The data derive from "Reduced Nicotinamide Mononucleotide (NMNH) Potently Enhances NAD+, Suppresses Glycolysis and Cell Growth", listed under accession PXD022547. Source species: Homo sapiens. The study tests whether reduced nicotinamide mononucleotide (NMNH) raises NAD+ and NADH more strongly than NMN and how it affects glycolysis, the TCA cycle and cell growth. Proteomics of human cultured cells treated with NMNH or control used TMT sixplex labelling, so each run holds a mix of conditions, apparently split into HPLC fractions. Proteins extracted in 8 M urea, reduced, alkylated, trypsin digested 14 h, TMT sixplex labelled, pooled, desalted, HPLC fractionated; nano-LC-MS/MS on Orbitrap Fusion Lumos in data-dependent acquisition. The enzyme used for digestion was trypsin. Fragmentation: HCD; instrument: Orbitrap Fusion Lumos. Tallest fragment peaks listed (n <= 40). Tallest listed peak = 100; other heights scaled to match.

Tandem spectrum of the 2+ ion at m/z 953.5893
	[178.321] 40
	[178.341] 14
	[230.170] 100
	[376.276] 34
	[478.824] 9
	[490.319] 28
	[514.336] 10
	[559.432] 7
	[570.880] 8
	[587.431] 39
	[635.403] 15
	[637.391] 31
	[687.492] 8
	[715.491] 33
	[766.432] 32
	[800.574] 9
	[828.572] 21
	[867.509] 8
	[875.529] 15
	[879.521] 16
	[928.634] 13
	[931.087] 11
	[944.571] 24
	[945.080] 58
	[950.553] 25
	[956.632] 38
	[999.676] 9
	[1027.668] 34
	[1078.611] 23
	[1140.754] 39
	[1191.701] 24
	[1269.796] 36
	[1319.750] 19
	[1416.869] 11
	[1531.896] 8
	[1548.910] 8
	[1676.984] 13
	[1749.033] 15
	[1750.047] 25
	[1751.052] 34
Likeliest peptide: (+229.16)-K(+229.16)QLQAIEFNK(+229.16) - 99%
PTMs: a TMT 6/10/11-plex tag on the N-terminus, a TMT 6/10/11-plex tag on K1 and a TMT 6/10/11-plex tag on K10; Molecular formula: C79[13C]12H151N18[15N]3O22; Calculated mass: 1905.1656 Da; Matched intensity: 76%; Bonds covered: 9 of 9; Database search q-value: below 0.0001; Protein match: Signal recognition particle subunit SRP72 (SRP72, O76094); Protein positions: 301-310; Protein's organism: Homo sapiens; Measured neutral mass: 1905.164 Da; Residues the ladder does not order: none
Fragment ions:
	[178.321] 40 = unassigned
	[178.341] 14 = unassigned
	[230.170] 100 = cleaved tag
	[376.276] 34 = y1
	[478.824] 9 = unassigned
	[490.319] 28 = y2
	[514.336] 10 = b5^2+
	[559.432] 7 = a1
	[570.880] 8 = b6^2+
	[587.431] 39 = b1
	[635.403] 15 = b7^2+
	[637.391] 31 = y3
	[687.492] 8 = a2
	[715.491] 33 = b2
	[766.432] 32 = y4
	[800.574] 9 = a3
	[828.572] 21 = b3
	[867.509] 8 = unassigned
	[875.529] 15 = unassigned
	[879.521] 16 = y5
	[928.634] 13 = a4
	[931.087] 11 = unassigned
	[944.571] 24 = unassigned
	[945.080] 58 = parent-NH3^2+
	[950.553] 25 = y6
	[956.632] 38 = b4
	[999.676] 9 = a5
	[1027.668] 34 = b5
	[1078.611] 23 = y7
	[1140.754] 39 = b6
	[1191.701] 24 = y8
	[1269.796] 36 = b7
	[1319.750] 19 = y9
	[1416.869] 11 = b8
	[1531.896] 8 = unassigned
	[1548.910] 8 = unassigned
	[1676.984] 13 = unassigned
	[1749.033] 15 = unassigned
	[1750.047] 25 = unassigned
	[1751.052] 34 = unassigned